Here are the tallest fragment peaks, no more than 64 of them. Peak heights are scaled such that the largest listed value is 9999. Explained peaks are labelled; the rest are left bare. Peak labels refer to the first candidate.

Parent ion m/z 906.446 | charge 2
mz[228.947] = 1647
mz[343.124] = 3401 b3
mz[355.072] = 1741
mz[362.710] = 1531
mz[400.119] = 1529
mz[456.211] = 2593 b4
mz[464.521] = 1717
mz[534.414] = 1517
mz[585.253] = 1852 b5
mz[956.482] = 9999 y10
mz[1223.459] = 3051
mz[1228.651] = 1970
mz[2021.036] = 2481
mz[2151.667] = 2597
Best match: [+42.0106]-ADNLEASLGAGGYFLGSK [0.40]
Neutral mass: 1810.877 Da

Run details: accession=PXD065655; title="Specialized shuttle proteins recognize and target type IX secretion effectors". The origin of the sample is Flavobacterium johnsoniae. Sample details: strain: CJ1827 (streptomycin-resistant derivative of ATCC 17061); material: cell lysate; medium: Casitone Yeast Extract (CYE); extract: anti-GFP co-immunoprecipitation after DSSO cross-linking. The sample was digested using trypsin. The spectra were recorded on Q Exactive Plus. Fragment peaks have been charge-reduced to 1+ wherever their charge could be determined.